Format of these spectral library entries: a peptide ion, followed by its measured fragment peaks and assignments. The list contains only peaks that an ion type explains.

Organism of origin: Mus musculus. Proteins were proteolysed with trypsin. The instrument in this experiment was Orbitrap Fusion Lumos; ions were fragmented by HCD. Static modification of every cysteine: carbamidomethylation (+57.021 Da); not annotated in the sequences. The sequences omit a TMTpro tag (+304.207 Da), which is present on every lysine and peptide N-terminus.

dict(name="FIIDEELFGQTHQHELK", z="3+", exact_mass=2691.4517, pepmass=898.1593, ms2=[
    (110.071, 348, "H immonium"),
    (120.081, 282, "F immonium"),
    (266.125, 181, "internal HQ"),
    (305.215, 356, "tag ion"),
    (424.288, 222, "a1+"),
    (451.320, 999, "y1+"),
    (452.283, 535, "b1+"),
    (548.317, 181, "y6++"),
    (564.405, 608, "y2+"),
    (565.366, 474, "b2+"),
    (678.448, 329, "b3+"),
    (693.447, 673, "y3+"),
    (793.479, 501, "b4+"),
    (830.505, 858, "y4+"),
    (876.973, 208, "y12-H2O++"),
    (892.488, 222, "p-NH3+++"),
    (922.522, 293, "b5+"),
    (941.541, 202, "y5-NH3+"),
    (958.562, 134, "y5+"),
    (1051.561, 733, "b6+"),
    (1164.645, 356, "b7+"),
    (1196.679, 132, "y7+"),
    (1311.716, 131, "b8+")
])
Confidence in the match: high, 99%

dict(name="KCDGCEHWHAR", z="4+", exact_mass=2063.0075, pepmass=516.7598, ms2=[
    (110.071, 611, "H immonium"),
    (159.092, 201, "W immonium"),
    (175.119, 429, "y1+"),
    (246.156, 279, "y2+"),
    (276.638, 94, "y4-NH3++"),
    (324.146, 143, "internal HW"),
    (353.680, 218, "y5++"),
    (366.188, 99, "y3-NH3+"),
    (369.262, 185, "b1++"),
    (383.215, 704, "y3+"),
    (449.278, 75, "b2++"),
    (499.248, 148, "b7+++"),
    (506.792, 305, "b3++"),
    (526.728, 240, "y8++"),
    (535.302, 201, "b4++"),
    (552.270, 83, "y4-NH3+"),
    (569.295, 999, "y4+"),
    (615.318, 263, "b5++"),
    (679.839, 518, "b6++"),
    (706.355, 370, "y5+"),
    (748.369, 120, "b7++"),
    (835.398, 131, "y6+"),
    (1052.449, 215, "y8+"),
    (1167.478, 85, "y9+"),
    (1327.506, 145, "y10+")
])
Confidence in the match: high, 99%

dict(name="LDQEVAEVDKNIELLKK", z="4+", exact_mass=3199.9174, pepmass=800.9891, ms2=[
    (357.177, 272, "internal QEV"),
    (418.299, 446, "b1+"),
    (451.320, 999, "y1+"),
    (533.326, 426, "b2+"),
    (790.427, 305, "b4+"),
    (796.733, 223, "p-NH3++++"),
    (859.979, 540, "b10-NH3++"),
    (860.478, 966, "b10-NH3++ isotope"),
    (889.497, 223, "b5+"),
    (925.508, 338, "b11++"),
    (1089.570, 240, "b7+"),
    (1303.668, 217, "b9+")
])
Confidence in the match: high, 99%